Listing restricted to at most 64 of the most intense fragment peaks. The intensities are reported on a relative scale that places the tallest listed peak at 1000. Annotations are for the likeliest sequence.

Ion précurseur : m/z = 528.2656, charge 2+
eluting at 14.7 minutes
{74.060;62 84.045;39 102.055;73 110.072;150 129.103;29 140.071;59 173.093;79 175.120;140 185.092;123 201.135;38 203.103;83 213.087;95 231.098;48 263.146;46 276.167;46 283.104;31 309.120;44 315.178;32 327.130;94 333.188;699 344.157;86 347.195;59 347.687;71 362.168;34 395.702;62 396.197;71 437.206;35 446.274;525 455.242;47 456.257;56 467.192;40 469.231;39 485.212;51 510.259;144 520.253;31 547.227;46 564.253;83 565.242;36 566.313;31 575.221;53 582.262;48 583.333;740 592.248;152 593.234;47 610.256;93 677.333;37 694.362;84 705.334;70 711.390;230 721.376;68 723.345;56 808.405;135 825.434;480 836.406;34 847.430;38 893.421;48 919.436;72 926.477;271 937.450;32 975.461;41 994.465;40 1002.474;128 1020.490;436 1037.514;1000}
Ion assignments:
| m/z | ion |
|---|---|
| 175.120 | y1 |
| 276.167 | y2 |
| 333.188 | y3 |
| 446.274 | y4 |
| 583.333 | y5 |
| 711.390 | y6 |
| 825.434 | y7 |
| 926.477 | y8 |
| 231.098 | b2 |
| 610.256 | b5 |
| 723.345 | b6 |
| 315.178 | y3-18 |
| 694.362 | y6-17 |
| 347.195 | y6-18^2+ |
| 347.687 | y6-17^2+ |
| 808.405 | y7-17 |
| 213.087 | b2-18 |
| 327.130 | b3-18 |
| 592.248 | b5-18 |
| 593.234 | b5-17 |
| 705.334 | b6-18 |
| 102.055 | a1 |
| 203.103 | a2 |
| 582.262 | a5 |
| 344.157 | int. TNQ |
| 74.060 | T immonium |
| 84.045 | E-18 immonium |
| 110.072 | H immonium |
Likeliest peptide: ETNQHIGTR (0.99)
Mods: none
Molecular formula: C42H70N16O16
Theoretical neutral mass: 1054.5156 Da
Error: +1.0 ppm
Share of listed intensity explained: 59%
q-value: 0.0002
Source protein: Ubiquitin carboxyl-terminal hydrolase 54 (USP54, Q70EL1)
Precursor neutral mass: 1054.517 Da

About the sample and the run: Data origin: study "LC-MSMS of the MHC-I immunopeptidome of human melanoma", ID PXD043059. Material from Homo sapiens was analysed. Sample conditions: extract: MHC class I immunoprecipitated peptides. Digestion enzyme: none used. Acquisition instrument: orbitrap.